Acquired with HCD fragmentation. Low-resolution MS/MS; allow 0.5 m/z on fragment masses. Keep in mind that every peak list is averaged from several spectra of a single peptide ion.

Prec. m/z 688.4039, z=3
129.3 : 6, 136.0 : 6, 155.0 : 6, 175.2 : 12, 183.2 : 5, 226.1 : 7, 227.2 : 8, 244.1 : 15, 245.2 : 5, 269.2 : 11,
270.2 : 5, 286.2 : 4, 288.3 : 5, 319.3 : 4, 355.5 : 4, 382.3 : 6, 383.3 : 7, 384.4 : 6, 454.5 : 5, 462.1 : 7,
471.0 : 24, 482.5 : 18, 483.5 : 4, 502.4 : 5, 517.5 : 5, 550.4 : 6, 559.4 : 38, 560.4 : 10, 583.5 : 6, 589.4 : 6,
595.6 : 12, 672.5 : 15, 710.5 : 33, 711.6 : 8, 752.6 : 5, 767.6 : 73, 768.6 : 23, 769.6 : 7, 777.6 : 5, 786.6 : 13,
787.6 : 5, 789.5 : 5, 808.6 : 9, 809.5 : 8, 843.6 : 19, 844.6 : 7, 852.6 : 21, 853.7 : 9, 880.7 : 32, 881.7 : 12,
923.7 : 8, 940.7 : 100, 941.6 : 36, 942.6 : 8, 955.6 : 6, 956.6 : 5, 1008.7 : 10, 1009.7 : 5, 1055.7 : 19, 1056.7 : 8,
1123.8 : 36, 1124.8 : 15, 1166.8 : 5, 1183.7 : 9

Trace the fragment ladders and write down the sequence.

Precursor neutral mass is 2062.190 Da (m/z 688.4039, charge state 3+).

y ladder (C-terminus first), start = water + proton (19.018):
y1 175.2: +156.2 = R
y2 288.3: +113.1 = L/I
y4 502.4: +214.1 = perhaps D + V, or L/I + T (order unknown)
y5 559.4: +57.0 = G
y6 672.5: +113.1 = L/I
y7 786.6: +114.1 = N
y8 843.6: +57.0 = G
y9 940.7: +97.1 = P
y10 1055.7: +115.0 = D
y11 1183.7: +128.0 = K/Q
Spacing between the final y ion and MH+: 879.5 = a gap of unknown composition

b series, read from the N-terminus, starting from a proton (1.007):
b(n) 482.5: +481.5 = a gap of unknown composition
b(n) 595.6: +113.1 = L/I
b(n) 710.5: +114.9 = D
b(n) 767.6: +57.1 = G
b(n) 880.7: +113.1 = L/I
b(n) 1008.7: +128.0 = K/Q
b(n) 1123.8: +115.1 = D

Putting the steps together: <481.5>LDGL(K/Q)DPGNLG<214.1>LR. This is not a full sequence. Each L may be isoleucine.

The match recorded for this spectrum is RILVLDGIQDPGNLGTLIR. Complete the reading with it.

The gap of 481.5 is RILV, calculated 481.338.
The gap of 214.1 is TL, calculated 214.132.
The whole peptide comes to 2062.190 Da, against 2062.190 measured.

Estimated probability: 99%
Labelled peaks:
* 175.2 = y1 +R
* 288.3 = y2 +I
* 502.4 = y4 +TL
* 559.4 = y5 +G
* 672.5 = y6 +L
* 786.6 = y7 +N
* 843.6 = y8 +G
* 940.7 = y9 +P
* 471.0 = y9 2+
* 1055.7 = y10 +D
* 1183.7 = y11 +Q
* 482.5 = b4
* 595.6 = b5 +L
* 710.5 = b6 +D
* 767.6 = b7 +G
* 880.7 = b8 +I
* 1008.7 = b9 +Q
* 1123.8 = b10 +D
* 583.5 = y11-H2O 2+
* 129.3 = a1
* 355.5 = a3
* 454.5 = a4
* 852.6 = a8
* 483.5 = b4 isotope
* 560.4 = y5 isotope
* 711.6 = b6 isotope
* 787.6 = y7 isotope
* 844.6 = y8 isotope
* 881.7 = b8 isotope
* 941.6 = y9 isotope
* 1009.7 = b9 isotope
* 1056.7 = y10 isotope
* 1124.8 = b10 isotope